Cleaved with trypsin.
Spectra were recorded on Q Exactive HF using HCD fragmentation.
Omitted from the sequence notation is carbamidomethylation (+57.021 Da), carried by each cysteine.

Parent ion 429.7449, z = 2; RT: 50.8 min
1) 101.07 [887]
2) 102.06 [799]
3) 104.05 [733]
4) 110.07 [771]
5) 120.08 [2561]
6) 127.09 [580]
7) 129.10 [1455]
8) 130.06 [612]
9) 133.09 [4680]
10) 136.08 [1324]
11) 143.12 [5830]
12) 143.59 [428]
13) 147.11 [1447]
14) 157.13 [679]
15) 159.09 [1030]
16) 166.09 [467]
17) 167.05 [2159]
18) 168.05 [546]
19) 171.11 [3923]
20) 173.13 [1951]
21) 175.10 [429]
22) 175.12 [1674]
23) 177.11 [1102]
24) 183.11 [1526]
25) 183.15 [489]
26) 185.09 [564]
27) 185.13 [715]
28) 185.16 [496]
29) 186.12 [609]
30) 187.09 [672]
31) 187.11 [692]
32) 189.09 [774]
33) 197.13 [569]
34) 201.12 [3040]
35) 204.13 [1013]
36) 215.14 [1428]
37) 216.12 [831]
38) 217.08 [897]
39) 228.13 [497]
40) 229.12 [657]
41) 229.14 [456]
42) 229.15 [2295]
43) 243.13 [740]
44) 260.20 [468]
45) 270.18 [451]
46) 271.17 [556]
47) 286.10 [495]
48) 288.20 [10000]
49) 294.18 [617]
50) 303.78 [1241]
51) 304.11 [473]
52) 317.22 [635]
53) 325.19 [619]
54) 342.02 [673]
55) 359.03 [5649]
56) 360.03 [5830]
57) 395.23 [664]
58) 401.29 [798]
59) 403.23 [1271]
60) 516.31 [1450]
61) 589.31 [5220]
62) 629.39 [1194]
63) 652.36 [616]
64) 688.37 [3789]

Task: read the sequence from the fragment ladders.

The neutral mass is 857.475 Da for the 2+ precursor at m/z 429.7449.

y-ion ladder, read starting at the C-terminus, from H2O plus a proton (19.018):
y1 175.12: +156.10 = R
y2 288.20: +113.08 = L/I
y3 403.23: +115.03 = D
y4 589.31: +186.08 = W
y5 688.37: +99.06 = V
Subtracting the last y ion from MH+: 170.11 = perhaps A + V, or G + L/I (order unknown)

b ions read from the N-terminal end; the starting point is a proton (1.007):
b2 171.11: +170.10 = perhaps A + V, or G + L/I (order unknown)
b3 270.18: +99.07 = V

Sequence with mass gaps: {170.10}VWDLR. I and L are not distinguished.

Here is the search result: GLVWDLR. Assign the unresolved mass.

GL weighs 170.106, for the gap of 170.10.
Peptide mass: 857.476 Da (calculated).

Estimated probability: 95%
Fragment matches: 143.12: a2, 159.09: W immonium, 171.11: b2, 175.12: y1, 270.18: b3, 271.17: y2-NH3, 288.20: y2, 403.23: y3, 589.31: y4, 688.37: y5